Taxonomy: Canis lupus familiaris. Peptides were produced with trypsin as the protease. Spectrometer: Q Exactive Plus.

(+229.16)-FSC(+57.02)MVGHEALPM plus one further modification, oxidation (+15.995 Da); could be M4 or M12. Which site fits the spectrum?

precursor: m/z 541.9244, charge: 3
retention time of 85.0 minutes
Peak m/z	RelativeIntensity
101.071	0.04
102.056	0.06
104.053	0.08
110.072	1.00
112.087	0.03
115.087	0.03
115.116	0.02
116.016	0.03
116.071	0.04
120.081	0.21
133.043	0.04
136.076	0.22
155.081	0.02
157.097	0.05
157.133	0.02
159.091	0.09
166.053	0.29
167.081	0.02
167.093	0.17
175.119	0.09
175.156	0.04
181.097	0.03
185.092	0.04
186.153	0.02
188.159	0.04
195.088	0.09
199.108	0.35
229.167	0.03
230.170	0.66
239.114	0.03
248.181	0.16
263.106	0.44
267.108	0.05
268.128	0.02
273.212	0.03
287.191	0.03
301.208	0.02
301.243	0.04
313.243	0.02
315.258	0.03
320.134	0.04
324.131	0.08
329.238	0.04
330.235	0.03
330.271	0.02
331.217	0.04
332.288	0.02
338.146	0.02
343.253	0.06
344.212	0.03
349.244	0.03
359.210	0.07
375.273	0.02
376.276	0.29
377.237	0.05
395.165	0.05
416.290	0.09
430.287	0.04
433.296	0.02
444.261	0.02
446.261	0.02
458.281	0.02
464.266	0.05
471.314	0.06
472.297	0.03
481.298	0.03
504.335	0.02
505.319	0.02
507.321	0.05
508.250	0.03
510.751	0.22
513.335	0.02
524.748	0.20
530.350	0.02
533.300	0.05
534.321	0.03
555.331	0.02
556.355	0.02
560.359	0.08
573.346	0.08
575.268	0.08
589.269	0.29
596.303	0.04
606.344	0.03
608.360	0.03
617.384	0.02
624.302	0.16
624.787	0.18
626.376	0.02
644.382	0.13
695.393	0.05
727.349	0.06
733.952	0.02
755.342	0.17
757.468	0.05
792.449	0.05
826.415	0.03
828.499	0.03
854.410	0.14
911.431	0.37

The assignment to M12 agrees with y2 at 263.106, b8^2 at 589.269 and b6 at 911.431, while the assignment to M4 does not. The modification resides on M12; written in full, (+229.16)-FSC(+57.02)MVGHEALPM(+15.99).

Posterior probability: 98%
Assignments:
- y1, 166.053
- y2, 263.106
- b1, 377.237
- b2, 464.266
- b3, 624.302
- b4, 755.342
- b5, 854.410
- b6, 911.431
- b7^2, 524.748
- b8^2, 589.269
- b9^2, 624.787
- y2-CH4SO, 199.108
- b2-H2O, 446.261
- a1, 349.244
- a3, 596.303
- a4, 727.349
- a5, 826.415
- VG internal, 157.097
- GH-CO internal, 167.093
- GH internal, 195.088
- HE-CO internal, 239.114
- HE internal, 267.108
- HEA-H2O internal, 320.134
- GHE internal, 324.131
- HEA internal, 338.146
- GHEA internal, 395.165
- immonium E, 102.056
- immonium M, 104.053
- immonium H, 110.072
- immonium F, 120.081
- immonium C(cam), 133.043
- tag ion, 230.170